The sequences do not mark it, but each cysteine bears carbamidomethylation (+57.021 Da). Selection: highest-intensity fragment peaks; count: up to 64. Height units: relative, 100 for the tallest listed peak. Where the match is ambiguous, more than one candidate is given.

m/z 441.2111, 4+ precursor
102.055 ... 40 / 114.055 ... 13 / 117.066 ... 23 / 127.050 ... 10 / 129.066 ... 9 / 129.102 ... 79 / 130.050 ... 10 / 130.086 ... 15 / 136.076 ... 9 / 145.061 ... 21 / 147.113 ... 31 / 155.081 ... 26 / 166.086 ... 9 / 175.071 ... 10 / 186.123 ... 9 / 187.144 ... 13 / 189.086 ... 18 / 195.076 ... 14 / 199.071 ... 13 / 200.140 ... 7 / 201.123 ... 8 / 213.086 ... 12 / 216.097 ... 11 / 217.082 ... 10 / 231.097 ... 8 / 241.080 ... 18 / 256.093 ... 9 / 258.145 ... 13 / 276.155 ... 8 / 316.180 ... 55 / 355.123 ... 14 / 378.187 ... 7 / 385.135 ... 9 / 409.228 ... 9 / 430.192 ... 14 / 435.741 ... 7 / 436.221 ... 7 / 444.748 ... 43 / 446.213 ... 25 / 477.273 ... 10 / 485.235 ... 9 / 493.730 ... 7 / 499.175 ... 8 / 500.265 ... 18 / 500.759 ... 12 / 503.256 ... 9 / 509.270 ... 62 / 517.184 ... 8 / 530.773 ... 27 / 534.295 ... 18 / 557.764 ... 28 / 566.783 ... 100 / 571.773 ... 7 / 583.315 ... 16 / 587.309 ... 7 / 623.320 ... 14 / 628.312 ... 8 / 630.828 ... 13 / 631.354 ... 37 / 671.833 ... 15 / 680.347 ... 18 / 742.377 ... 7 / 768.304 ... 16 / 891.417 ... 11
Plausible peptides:
1. GSEENLDEAREQKEK (99%)
Precursor error: -1.4 ppm
Explained intensity: 54%
Bonds covered: 9 of 14
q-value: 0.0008
From protein: Alpha-adducin (ADD1, P35611)
Protein's organism: Homo sapiens
Observed mass: 1760.815 Da
Peak assignments:
102.055 ... 40 <Imm-E> / 114.055 ... 13 <n/a> / 117.066 ... 23 <a2+> / 127.050 ... 10 <b2-H2O+> / 129.066 ... 9 <n/a> / 129.102 ... 79 <y1-H2O+> / 130.050 ... 10 <n/a> / 130.086 ... 15 <y1-NH3+> / 136.076 ... 9 <n/a> / 145.061 ... 21 <b2+> / 147.113 ... 31 <y1+> / 155.081 ... 26 <n/a> / 166.086 ... 9 <n/a> / 175.071 ... 10 <n/a> / 186.123 ... 9 <n/a> / 187.144 ... 13 <n/a> / 189.086 ... 18 <internal-SE-CO> / 195.076 ... 14 <n/a> / 199.071 ... 13 <internal-SE-H2O> / 200.140 ... 7 <n/a> / 201.123 ... 8 <n/a> / 213.086 ... 12 <n/a> / 216.097 ... 11 <n/a> / 217.082 ... 10 <internal-SE> / 231.097 ... 8 <n/a> / 241.080 ... 18 <n/a> / 256.093 ... 9 <b3-H2O+> / 258.145 ... 13 <y2-H2O+> / 276.155 ... 8 <y2+> / 316.180 ... 55 <n/a> / 355.123 ... 14 <n/a> / 378.187 ... 7 <y9+++> / 385.135 ... 9 <b4-H2O+> / 409.228 ... 9 <y6++> / 430.192 ... 14 <n/a> / 435.741 ... 7 <y7-H2O++> / 436.221 ... 7 <n/a> / 444.748 ... 43 <y7++> / 446.213 ... 25 <n/a> / 477.273 ... 10 <n/a> / 485.235 ... 9 <n/a> / 493.730 ... 7 <n/a> / 499.175 ... 8 <b5-H2O+> / 500.265 ... 18 <y8-H2O++> / 500.759 ... 12 <y8-NH3++> / 503.256 ... 9 <n/a> / 509.270 ... 62 <y8++> / 517.184 ... 8 <b5+> / 530.773 ... 27 <n/a> / 534.295 ... 18 <n/a> / 557.764 ... 28 <n/a> / 566.783 ... 100 <y9++> / 571.773 ... 7 <n/a> / 583.315 ... 16 <n/a> / 587.309 ... 7 <n/a> / 623.320 ... 14 <y10++> / 628.312 ... 8 <n/a> / 630.828 ... 13 <n/a> / 631.354 ... 37 <n/a> / 671.833 ... 15 <y11-NH3++> / 680.347 ... 18 <y11++> / 742.377 ... 7 <n/a> / 768.304 ... 16 <n/a> / 891.417 ... 11 <n/a>

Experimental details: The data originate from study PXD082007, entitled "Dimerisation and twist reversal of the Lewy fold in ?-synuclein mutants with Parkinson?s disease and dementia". The sample was sourced from Homo sapiens. The sample: material: brain; extract: sarkosyl-insoluble fraction; method: label-free LC-MS/MS, Q Exactive Plus. Digestion: trypsin. Fragmentation was carried out by HCD.